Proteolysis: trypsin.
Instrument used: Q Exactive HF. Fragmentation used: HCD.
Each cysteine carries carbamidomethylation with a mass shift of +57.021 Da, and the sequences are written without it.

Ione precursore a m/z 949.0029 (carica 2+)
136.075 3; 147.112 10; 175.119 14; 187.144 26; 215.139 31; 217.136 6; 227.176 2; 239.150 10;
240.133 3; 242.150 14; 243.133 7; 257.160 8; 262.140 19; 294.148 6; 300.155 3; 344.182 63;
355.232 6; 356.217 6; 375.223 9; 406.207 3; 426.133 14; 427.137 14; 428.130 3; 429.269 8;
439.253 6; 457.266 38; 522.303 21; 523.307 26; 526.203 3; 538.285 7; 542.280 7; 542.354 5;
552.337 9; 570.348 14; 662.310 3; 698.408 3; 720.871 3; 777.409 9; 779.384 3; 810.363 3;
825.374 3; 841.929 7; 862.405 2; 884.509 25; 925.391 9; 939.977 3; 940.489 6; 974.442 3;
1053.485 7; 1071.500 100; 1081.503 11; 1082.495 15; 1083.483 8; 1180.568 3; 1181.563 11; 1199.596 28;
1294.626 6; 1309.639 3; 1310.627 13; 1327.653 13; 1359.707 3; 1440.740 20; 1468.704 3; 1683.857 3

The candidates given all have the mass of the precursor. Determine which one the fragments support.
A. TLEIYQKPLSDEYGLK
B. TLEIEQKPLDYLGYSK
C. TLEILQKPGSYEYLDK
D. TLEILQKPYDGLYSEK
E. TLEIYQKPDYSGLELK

Result: C, TLEILQKPGSYEYLDK.

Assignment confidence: confident, 99%
Peak assignments: 147.112 y1+, 262.140 y2+, 375.223 y3+, 538.285 y4+, 974.442 y8+, 1071.500 y9+, 1199.596 y10+, 1327.653 y11+, 1440.740 y12+, 720.871 y12++, 777.409 y13++, 841.929 y14++, 215.139 b2+, 344.182 b3+, 457.266 b4+, 570.348 b5+, 698.408 b6+, 1359.707 b12+, 1053.485 y9-H2O+, 1309.639 y11-H2O+, 1310.627 y11-NH3+, 439.253 b4-H2O+, 552.337 b5-H2O+, 187.144 a2+, 429.269 a4+, 542.354 a5+, 940.489 prec-NH3++, 227.176 internal-IL, 242.150 internal-LQ, 243.133 internal-LE, 257.160 internal-QK, 355.232 internal-ILQ, 356.217 internal-LEI, 136.075 Y immonium